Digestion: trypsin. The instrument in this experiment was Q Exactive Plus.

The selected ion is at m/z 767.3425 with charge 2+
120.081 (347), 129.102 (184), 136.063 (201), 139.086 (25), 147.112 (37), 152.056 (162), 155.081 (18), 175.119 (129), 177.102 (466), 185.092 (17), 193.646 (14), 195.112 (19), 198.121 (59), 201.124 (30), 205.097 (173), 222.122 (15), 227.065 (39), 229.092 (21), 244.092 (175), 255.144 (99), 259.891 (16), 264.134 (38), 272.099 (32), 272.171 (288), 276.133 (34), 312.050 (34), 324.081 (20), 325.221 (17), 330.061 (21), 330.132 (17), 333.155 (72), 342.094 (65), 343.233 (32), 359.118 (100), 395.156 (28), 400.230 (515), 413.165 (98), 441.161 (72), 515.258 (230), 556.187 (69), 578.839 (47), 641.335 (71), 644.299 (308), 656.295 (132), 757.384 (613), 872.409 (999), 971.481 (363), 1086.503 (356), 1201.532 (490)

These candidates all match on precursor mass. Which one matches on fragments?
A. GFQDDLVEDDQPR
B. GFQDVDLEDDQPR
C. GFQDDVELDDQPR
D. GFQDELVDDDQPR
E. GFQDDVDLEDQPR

GFQDDVDLEDQPR, candidate E.

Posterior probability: 0.99
Annotation:
120.081	immonium F
175.119	y1
177.102	a2
205.097	b2
244.092	internal QD
255.144	y2-NH3
272.171	y2
276.133	internal FQ
333.155	b3
359.118	internal QDD
400.230	y3
515.258	y4
644.299	y5
656.295	y11-H2O++
757.384	y6
872.409	y7
971.481	y8
1086.503	y9
1201.532	y10